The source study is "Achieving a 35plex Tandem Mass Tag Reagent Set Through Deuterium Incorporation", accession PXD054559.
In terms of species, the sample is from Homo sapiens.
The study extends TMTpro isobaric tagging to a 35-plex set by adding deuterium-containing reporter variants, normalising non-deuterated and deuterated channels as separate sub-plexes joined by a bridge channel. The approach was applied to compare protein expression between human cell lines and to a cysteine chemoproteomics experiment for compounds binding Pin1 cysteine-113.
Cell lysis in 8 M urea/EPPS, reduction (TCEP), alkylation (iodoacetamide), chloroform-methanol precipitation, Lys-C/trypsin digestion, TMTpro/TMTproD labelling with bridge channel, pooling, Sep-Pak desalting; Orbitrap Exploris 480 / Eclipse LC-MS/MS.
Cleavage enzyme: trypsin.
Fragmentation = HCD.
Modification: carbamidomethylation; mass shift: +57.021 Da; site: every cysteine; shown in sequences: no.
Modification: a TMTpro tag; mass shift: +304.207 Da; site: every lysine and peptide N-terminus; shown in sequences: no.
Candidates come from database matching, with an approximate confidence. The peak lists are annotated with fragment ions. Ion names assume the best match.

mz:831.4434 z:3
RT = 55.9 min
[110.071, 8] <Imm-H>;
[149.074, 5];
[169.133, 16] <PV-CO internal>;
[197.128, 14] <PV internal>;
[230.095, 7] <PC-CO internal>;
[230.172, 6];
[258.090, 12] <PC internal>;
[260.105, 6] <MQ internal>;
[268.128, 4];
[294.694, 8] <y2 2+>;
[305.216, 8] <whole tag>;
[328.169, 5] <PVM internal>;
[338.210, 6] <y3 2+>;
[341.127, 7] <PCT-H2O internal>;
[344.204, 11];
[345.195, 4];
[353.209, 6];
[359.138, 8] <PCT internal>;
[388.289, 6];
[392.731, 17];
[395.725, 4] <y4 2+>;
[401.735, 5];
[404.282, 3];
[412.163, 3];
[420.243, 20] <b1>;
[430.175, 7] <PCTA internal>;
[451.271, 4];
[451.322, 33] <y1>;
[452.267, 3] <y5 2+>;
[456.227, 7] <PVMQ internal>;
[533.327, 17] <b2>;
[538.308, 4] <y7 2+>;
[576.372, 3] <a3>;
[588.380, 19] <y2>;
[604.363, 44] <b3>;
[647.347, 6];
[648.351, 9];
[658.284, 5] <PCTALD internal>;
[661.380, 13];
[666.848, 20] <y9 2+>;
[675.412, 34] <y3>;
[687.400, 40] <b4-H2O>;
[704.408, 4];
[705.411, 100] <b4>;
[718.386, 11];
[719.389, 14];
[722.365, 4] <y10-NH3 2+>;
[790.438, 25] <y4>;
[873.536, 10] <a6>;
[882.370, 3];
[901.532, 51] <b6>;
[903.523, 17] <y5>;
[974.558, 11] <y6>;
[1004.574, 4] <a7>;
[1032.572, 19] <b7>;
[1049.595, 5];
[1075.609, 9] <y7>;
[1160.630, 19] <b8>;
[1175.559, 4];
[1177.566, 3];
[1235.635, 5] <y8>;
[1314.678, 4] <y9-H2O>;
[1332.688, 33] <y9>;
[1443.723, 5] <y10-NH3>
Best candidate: DLATPVMQPCTALDSHK
Certainty: 99%
Mods: only the fixed ones | Intensity explained: 82% | Protein: Gamma-taxilin (TXLNG, Q9NUQ3) | Location: 471-487 | Protein's organism: Homo sapiens | Residues the ladder does not order: P5-V6